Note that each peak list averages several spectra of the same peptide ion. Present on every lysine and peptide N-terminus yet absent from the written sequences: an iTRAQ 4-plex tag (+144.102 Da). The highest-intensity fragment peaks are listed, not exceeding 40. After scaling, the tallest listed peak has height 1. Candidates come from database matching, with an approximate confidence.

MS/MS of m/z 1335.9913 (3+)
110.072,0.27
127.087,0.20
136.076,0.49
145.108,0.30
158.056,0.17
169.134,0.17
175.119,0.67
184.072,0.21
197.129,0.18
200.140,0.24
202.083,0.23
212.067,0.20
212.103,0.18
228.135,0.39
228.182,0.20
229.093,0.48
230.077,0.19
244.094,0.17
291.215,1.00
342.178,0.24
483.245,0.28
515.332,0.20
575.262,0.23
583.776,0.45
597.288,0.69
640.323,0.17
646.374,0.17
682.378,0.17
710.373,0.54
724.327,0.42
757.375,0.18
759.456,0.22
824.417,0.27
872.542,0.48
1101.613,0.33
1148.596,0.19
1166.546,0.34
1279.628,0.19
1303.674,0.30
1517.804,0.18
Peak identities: Imm-H (110.072); Imm-Y (136.076); tag ion (145.108); y1 (175.119); internal NS-H2O (184.072); internal NI-CO (200.140); internal NS (202.083); internal NI (228.135); internal NN (229.093); internal DN (230.077); internal NNI (342.178); b3 (483.245); y4 (515.332); b9-NH3 2+ (575.262); b9 2+ (583.776); b4 (597.288); b10 2+ (640.323); y5 (646.374); a5 (682.378); b5 (710.373); y6 (759.456); b6 (824.417); y7 (872.542); y9 (1101.613); b9 (1166.546); b10 (1279.628); y11 (1303.674); y13 (1517.804)
Candidates, best first: {"SHNNINNNNIINSNNNLNYYTLSDNDILMNILR": "90%"}
PTMs: only the fixed ones
Formula: C166[13C]3H269N52[15N]O58S
Monoisotopic mass: 4004.9521 Da
Residues the ladder does not order: S1-N3, I11-Y20, T21-L22, S23-D24, N25-D26, N30-L32

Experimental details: Sampled organism(s): Plasmodium falciparum. Fragmentation method: HCD.